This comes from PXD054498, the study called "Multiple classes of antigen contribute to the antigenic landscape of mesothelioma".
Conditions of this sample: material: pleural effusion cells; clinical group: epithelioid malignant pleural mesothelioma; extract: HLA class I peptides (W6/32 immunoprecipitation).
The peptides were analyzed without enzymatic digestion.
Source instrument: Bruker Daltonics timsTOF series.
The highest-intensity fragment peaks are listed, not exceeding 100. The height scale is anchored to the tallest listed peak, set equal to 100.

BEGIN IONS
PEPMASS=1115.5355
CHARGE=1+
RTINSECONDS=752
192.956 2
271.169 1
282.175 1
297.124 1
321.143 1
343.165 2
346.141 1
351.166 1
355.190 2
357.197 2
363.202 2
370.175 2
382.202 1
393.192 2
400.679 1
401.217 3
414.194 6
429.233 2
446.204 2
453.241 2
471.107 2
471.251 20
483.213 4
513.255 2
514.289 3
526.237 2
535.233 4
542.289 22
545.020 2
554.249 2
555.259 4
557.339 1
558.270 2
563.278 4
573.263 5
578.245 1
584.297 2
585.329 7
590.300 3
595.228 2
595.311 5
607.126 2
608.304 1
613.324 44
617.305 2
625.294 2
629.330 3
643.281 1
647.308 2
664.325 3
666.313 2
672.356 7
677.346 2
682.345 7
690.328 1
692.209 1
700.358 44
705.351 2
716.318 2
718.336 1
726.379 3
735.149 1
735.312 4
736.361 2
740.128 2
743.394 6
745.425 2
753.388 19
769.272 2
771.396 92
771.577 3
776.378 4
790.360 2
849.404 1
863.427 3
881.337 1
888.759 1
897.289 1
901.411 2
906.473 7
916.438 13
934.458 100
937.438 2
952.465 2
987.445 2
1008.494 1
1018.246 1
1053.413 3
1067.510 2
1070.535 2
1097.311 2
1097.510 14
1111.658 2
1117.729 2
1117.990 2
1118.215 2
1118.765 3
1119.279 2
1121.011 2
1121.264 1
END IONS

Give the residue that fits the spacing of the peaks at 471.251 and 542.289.
gap=71.038; residue=alanine (A); residue mass=71.037

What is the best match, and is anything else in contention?
KAAEAAASAYY (very high, 99%)

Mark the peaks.
716.318: y7 | 987.445: y10 | 271.169: b3 | 471.251: b5 | 542.289: b6 | 613.324: b7 | 700.358: b8 | 771.396: b9 | 934.458: b10 | 453.241: b5-H2O | 595.311: b7-H2O | 682.345: b8-H2O | 753.388: b9-H2O | 916.438: b10-H2O | 514.289: a6 | 585.329: a7 | 672.356: a8 | 743.394: a9 | 906.473: a10 | 1097.510: precursor-H2O

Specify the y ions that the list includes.
y7 and y10.

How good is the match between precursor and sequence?
We calculate m/z 1115.5368, so the error is -1.1 ppm.

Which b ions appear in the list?
b3, b5, b6, b7, b8, b9 and b10.